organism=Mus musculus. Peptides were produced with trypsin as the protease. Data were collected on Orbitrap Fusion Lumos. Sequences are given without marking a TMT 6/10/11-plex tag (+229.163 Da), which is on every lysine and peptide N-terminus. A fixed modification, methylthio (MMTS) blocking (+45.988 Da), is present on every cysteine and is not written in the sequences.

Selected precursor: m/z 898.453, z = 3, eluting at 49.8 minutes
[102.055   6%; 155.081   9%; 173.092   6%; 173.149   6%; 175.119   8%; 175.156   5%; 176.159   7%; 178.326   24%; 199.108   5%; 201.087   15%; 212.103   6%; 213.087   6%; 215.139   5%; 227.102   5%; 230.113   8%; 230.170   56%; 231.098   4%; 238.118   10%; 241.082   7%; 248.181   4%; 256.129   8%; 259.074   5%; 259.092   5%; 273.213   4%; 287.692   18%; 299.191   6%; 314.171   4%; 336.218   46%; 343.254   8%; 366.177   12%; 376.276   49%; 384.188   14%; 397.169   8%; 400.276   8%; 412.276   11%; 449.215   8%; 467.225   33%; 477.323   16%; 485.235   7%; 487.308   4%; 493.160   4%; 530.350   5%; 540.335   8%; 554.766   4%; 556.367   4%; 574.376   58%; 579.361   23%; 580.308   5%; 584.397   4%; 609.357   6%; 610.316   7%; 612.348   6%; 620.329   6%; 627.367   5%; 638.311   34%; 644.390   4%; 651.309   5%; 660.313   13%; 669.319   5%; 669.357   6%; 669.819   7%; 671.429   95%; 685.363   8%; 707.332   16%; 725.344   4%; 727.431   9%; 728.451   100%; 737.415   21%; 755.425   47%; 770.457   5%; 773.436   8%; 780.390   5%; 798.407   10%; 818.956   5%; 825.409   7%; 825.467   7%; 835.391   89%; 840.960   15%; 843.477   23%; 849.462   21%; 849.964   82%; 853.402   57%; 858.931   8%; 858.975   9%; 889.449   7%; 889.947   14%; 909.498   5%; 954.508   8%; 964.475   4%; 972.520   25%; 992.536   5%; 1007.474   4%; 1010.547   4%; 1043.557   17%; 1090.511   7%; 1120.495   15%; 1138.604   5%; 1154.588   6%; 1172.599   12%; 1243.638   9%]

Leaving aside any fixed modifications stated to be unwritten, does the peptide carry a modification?
Yes, this peptide has phosphorylation on S1.

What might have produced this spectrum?
S[Phospho]LQSQPGTQTLAEAEDGPPTK
Conf.: 99%
Other candidates: none in contention

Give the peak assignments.
728.451 -> y(5)+; 671.429 -> y(4)+; 835.391 -> b(5)-H2O+; 574.376 -> y(3)+; 853.402 -> b(5)+; 230.170 -> whole tag; 376.276 -> y(1)+; 755.425 -> b(5)-H3PO4+; 336.218 -> y(4)++; 638.311 -> b(3)+; 972.520 -> y(7)+; 843.477 -> y(6)+; 287.692 -> y(3)++; 1043.557 -> y(8)+; 707.332 -> b(4)-H2O+; 477.323 -> y(2)+; 201.087 -> internal AE; 384.188 -> internal QPGT; 1172.599 -> y(9)+; 412.276 -> b(2)-H3PO4+; 238.118 -> internal PGT-H2O; 1243.638 -> y(10)+; 155.081 -> internal PG; 954.508 -> y(7)-H2O+; 540.335 -> b(3)-H3PO4+; 256.129 -> internal PGT; 397.169 -> b(1)+; 230.113 -> internal TQ; 485.235 -> internal PGTQT; 1090.511 -> b(8)-H2O+; 825.467 -> y(6)-H2O+; 825.409 -> a(5)+; 610.316 -> a(3)+; 212.103 -> internal TQ-H2O; 102.055 -> E immonium; 173.092 -> internal AE-CO; 1154.588 -> y(9)-H2O+; 1138.604 -> b(9)-H3PO4+; 627.367 -> b(4)-H3PO4+; 909.498 -> b(7)-H3PO4+; 199.108 -> internal PT; 215.139 -> internal TL; 1007.474 -> b(7)+; 314.171 -> internal LAE; 1010.547 -> b(8)-H3PO4+; 725.344 -> b(4)+; 556.367 -> y(3)-H2O+

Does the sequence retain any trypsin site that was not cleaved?
No missed sites.

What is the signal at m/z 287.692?
The annotation at m/z 287.692 is y(3)++, which stands for the last 3 residues (PTK), charge 2+.

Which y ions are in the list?
y1, y2, y3, y4, y5, y6, y7, y8, y9 and y10.

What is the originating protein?
Target of EGR1 protein 1 (Toe1, Q9D2E2), residues 349 to 369.